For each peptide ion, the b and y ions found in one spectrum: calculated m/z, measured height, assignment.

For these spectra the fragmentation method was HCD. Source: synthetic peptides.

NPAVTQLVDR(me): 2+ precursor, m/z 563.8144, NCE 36
m/z 745.4203 intensidad 1000 y6
m/z 844.4887 intensidad 670 y7
m/z 212.1030 intensidad 650 b2
m/z 189.1346 intensidad 420 y1
m/z 283.1401 intensidad 340 b3
m/z 915.5258 intensidad 340 y8
m/z 516.3140 intensidad 260 y4
m/z 644.3726 intensidad 260 y5
m/z 403.2299 intensidad 160 y3
m/z 304.1616 intensidad 80 y2
m/z 382.2085 intensidad 60 b4
m/z 506.7929 intensidad 40 y9^2

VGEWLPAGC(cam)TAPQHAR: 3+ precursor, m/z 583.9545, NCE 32
m/z 583.2802 intensidad 1000 y11^2
m/z 608.3263 intensidad 390 y5
m/z 997.4632 intensidad 240 y9
m/z 1165.5531 intensidad 210 y11
m/z 780.4111 intensidad 180 y7
m/z 1068.5004 intensidad 160 y10
m/z 639.8222 intensidad 150 y12^2
m/z 679.3634 intensidad 130 y6
m/z 286.1397 intensidad 120 b3
m/z 157.0972 intensidad 100 b2
m/z 472.2191 intensidad 80 b4
m/z 585.3031 intensidad 80 b5
m/z 499.2353 intensidad 70 y9^2
m/z 534.7538 intensidad 70 y10^2
m/z 940.4418 intensidad 70 y8
m/z 175.1190 intensidad 50 y1
m/z 246.1561 intensidad 30 y2
m/z 383.2150 intensidad 30 y3
m/z 304.6668 intensidad 20 y5^2
m/z 511.2736 intensidad 20 y4

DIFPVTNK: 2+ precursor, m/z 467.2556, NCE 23
m/z 558.3246 intensidad 1000 y5
m/z 705.3930 intensidad 860 y6
m/z 229.1183 intensidad 560 b2
m/z 353.2001 intensidad 560 y6^2
m/z 376.1867 intensidad 160 b3
m/z 279.6659 intensidad 90 y5^2
m/z 362.2034 intensidad 50 y3
m/z 461.2718 intensidad 40 y4
m/z 261.1557 intensidad 20 y2

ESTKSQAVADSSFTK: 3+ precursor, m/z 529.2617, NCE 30
m/z 755.3570 intensidad 1000 y7
m/z 684.3199 intensidad 450 y6
m/z 569.2930 intensidad 290 y5
m/z 732.3522 intensidad 220 b7
m/z 854.4254 intensidad 130 y8
m/z 248.1605 intensidad 100 y2
m/z 482.2609 intensidad 80 y4
m/z 147.1128 intensidad 70 y1
m/z 395.2289 intensidad 60 y3
m/z 661.3151 intensidad 50 b6
m/z 728.8676 intensidad 40 y14^2
m/z 925.4625 intensidad 40 y9
m/z 831.4207 intensidad 30 b8
m/z 217.0819 intensidad 20 b2
m/z 634.8277 intensidad 20 y12^2
m/z 720.3361 intensidad 20 b14^2
m/z 1140.5531 intensidad 20 y11

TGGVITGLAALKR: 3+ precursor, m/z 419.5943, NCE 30
m/z 829.5254 intensidad 1000 y8
m/z 728.4777 intensidad 840 y7
m/z 558.3722 intensidad 760 y5
m/z 415.2664 intensidad 650 y8^2
m/z 216.0979 intensidad 510 b3
m/z 159.0764 intensidad 490 b2
m/z 487.3351 intensidad 440 y4
m/z 471.8084 intensidad 400 y9^2
m/z 364.7425 intensidad 200 y7^2
m/z 175.1190 intensidad 190 y1
m/z 578.3641 intensidad 190 y12^2
m/z 671.4563 intensidad 190 y6
m/z 279.6897 intensidad 170 y5^2
m/z 315.1663 intensidad 140 b4
m/z 416.2980 intensidad 130 y3
m/z 549.8533 intensidad 130 y11^2
m/z 942.6095 intensidad 130 y9
m/z 336.2318 intensidad 100 y6^2
m/z 428.2504 intensidad 100 b5
m/z 303.2139 intensidad 70 y2
m/z 244.1712 intensidad 50 y4^2

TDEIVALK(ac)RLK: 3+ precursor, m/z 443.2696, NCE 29
m/z 147.1128 intensidad 1000 y1
m/z 770.5247 intensidad 870 y6
m/z 217.0819 intensidad 690 b2
m/z 435.3002 intensidad 640 y7^2
m/z 556.3635 intensidad 590 y9^2
m/z 613.8770 intensidad 550 y10^2
m/z 260.1969 intensidad 420 y2
m/z 869.5931 intensidad 410 y7
m/z 491.8422 intensidad 370 y8^2
m/z 586.4035 intensidad 370 y4
m/z 699.4875 intensidad 360 y5
m/z 385.7660 intensidad 290 y6^2
m/z 350.2474 intensidad 100 y5^2
m/z 346.1245 intensidad 70 b3
m/z 558.2770 intensidad 70 b5
m/z 416.2980 intensidad 60 y3

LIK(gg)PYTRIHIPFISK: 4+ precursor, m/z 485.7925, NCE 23
m/z 618.8642 intensidad 1000 b9^2
m/z 296.1787 intensidad 820 y5^2
m/z 571.9982 intensidad 790 y13^3
m/z 591.3501 intensidad 660 y5
m/z 675.4062 intensidad 420 b10^2
m/z 450.6066 intensidad 210 b10^3
m/z 609.6928 intensidad 170 y14^3
m/z 491.2855 intensidad 120 y12^3
m/z 412.9119 intensidad 90 b9^3
m/z 227.1754 intensidad 80 b2
m/z 352.7207 intensidad 70 y6^2
m/z 469.3133 intensidad 70 b3
m/z 494.2973 intensidad 70 y4
m/z 736.4246 intensidad 70 y12^2
m/z 347.2289 intensidad 40 y3
m/z 531.9803 intensidad 30 b12^3
m/z 606.3666 intensidad 30 y10^2
m/z 147.1128 intensidad 20 y1
m/z 234.1448 intensidad 20 y2
m/z 482.9575 intensidad 20 b11^3
m/z 235.1603 intensidad 10 b3^2
m/z 1099.6622 intensidad 10 b8

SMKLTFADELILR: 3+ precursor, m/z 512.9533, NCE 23
m/z 401.2871 intensidad 1000 y3
m/z 514.3712 intensidad 750 y4
m/z 758.4407 intensidad 500 y6
m/z 288.2030 intensidad 400 y2
m/z 643.4138 intensidad 340 y5
m/z 708.3749 intensidad 300 b6
m/z 1023.4816 intensidad 300 b9
m/z 512.2444 intensidad 260 b9^2
m/z 659.8901 intensidad 250 y11^2
m/z 894.4390 intensidad 220 b8
m/z 447.7231 intensidad 200 b8^2
m/z 779.4120 intensidad 190 b7
m/z 561.3065 intensidad 160 b5
m/z 829.4778 intensidad 150 y7
m/z 175.1190 intensidad 140 y1
m/z 390.2097 intensidad 130 b7^2
m/z 379.7240 intensidad 120 y6^2
m/z 568.7864 intensidad 120 b10^2
m/z 219.0798 intensidad 100 b2
m/z 1136.5657 intensidad 100 b10
m/z 257.6892 intensidad 70 y4^2
m/z 415.2425 intensidad 60 y7^2
m/z 354.6911 intensidad 40 b6^2
m/z 460.2588 intensidad 40 b4
m/z 625.3285 intensidad 30 b11^2
m/z 347.1747 intensidad 20 b3
m/z 488.7767 intensidad 20 y8^2
m/z 725.4103 intensidad 20 y12^2
m/z 322.2105 intensidad 10 y5^2

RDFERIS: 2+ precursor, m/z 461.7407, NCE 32
m/z 352.6774 intensidad 1000 b5^2
m/z 548.2463 intensidad 438 b4
m/z 651.3461 intensidad 406 y5
m/z 766.3730 intensidad 344 y6
m/z 272.1353 intensidad 188 b2
m/z 419.2037 intensidad 188 b3
m/z 375.2350 intensidad 156 y3
m/z 106.0499 intensidad 94 y1
m/z 409.2194 intensidad 94 b6^2
m/z 219.1339 intensidad 62 y2
m/z 504.2776 intensidad 62 y4

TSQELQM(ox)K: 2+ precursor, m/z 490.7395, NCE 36
m/z 147.1128 intensidad 1000 y1
m/z 294.1482 intensidad 590 y2
m/z 422.2068 intensidad 330 y3
m/z 664.3334 intensidad 210 y5
m/z 189.0870 intensidad 200 b2
m/z 535.2908 intensidad 150 y4
m/z 792.3920 intensidad 130 y6

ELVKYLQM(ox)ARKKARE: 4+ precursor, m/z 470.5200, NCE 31
m/z 513.2925 intensidad 1000 y12^3
m/z 503.2936 intensidad 836 y4
m/z 567.3140 intensidad 818 y9^2
m/z 546.3154 intensidad 673 y13^3
m/z 705.3878 intensidad 563 y11^2
m/z 429.7670 intensidad 309 y7^2
m/z 470.5942 intensidad 236 y11^3
m/z 623.8561 intensidad 236 y10^2
m/z 416.2398 intensidad 91 y10^3
m/z 584.0101 intensidad 91 y14^3
m/z 148.0604 intensidad 73 y1
m/z 375.1987 intensidad 73 y3
m/z 243.1339 intensidad 55 b2
m/z 378.5451 intensidad 55 y9^3
m/z 394.2485 intensidad 55 y6^2
m/z 769.4352 intensidad 55 y12^2
m/z 578.0065 intensidad 36 b14^3
m/z 335.8589 intensidad 18 y8^3

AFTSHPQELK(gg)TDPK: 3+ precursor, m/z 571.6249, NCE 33
m/z 244.1656 intensidad 1000 y2
m/z 747.8810 intensidad 210 y12^2
m/z 1169.6161 intensidad 200 y9
m/z 219.1128 intensidad 90 b2
m/z 147.1128 intensidad 80 y1
m/z 585.3117 intensidad 60 y9^2
m/z 653.8411 intensidad 50 y10^2
m/z 821.4152 intensidad 50 y13^2
m/z 898.4053 intensidad 50 b8
m/z 1011.4894 intensidad 50 b9
m/z 702.3781 intensidad 40 y5
m/z 460.2402 intensidad 30 y4
m/z 544.2514 intensidad 30 b5
m/z 697.3572 intensidad 20 y11^2
m/z 815.4622 intensidad 20 y6
m/z 944.5048 intensidad 20 y7
m/z 320.1605 intensidad 10 b3
m/z 359.1925 intensidad 10 y3
m/z 735.3546 intensidad 10 b12^2
m/z 769.3628 intensidad 10 b7

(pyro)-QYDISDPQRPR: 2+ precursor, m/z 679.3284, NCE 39
m/z 327.1957 intensidad 1000 y5^2
m/z 272.1717 intensidad 90 y2
m/z 484.7672 intensidad 60 y8^2
m/z 653.3842 intensidad 60 y5
m/z 175.1190 intensidad 40 y1
m/z 275.1026 intensidad 40 b2
m/z 390.1296 intensidad 40 b3
m/z 556.3314 intensidad 20 y4
m/z 428.2252 intensidad 10 y7^2
m/z 855.4431 intensidad 10 y7

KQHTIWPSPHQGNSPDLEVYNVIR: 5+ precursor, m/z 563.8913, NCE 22
m/z 664.3777 intensidad 1000 y5
m/z 604.2922 intensidad 849 b16^3
m/z 685.0010 intensidad 727 b18^3
m/z 905.9346 intensidad 606 b16^2
m/z 501.3144 intensidad 545 y4
m/z 642.3219 intensidad 364 y17^3
m/z 763.4461 intensidad 364 y6
m/z 641.9869 intensidad 333 b17^3
m/z 332.6925 intensidad 212 y5^2
m/z 962.9792 intensidad 212 y17^2
m/z 1026.9979 intensidad 212 b18^2
m/z 962.4766 intensidad 182 b17^2
m/z 288.2030 intensidad 151 y2
m/z 382.2267 intensidad 151 y6^2
m/z 397.7190 intensidad 151 b6^2
m/z 533.5989 intensidad 151 b14^3
m/z 387.2714 intensidad 121 y3
m/z 718.0239 intensidad 121 b19^3
m/z 799.8948 intensidad 121 b14^2
m/z 608.3515 intensidad 91 b5
m/z 892.4887 intensidad 91 y7
m/z 175.1190 intensidad 61 y1
m/z 613.3112 intensidad 61 y16^3
m/z 794.4308 intensidad 61 b6
m/z 304.6794 intensidad 30 b5^2
m/z 756.3787 intensidad 30 b13^2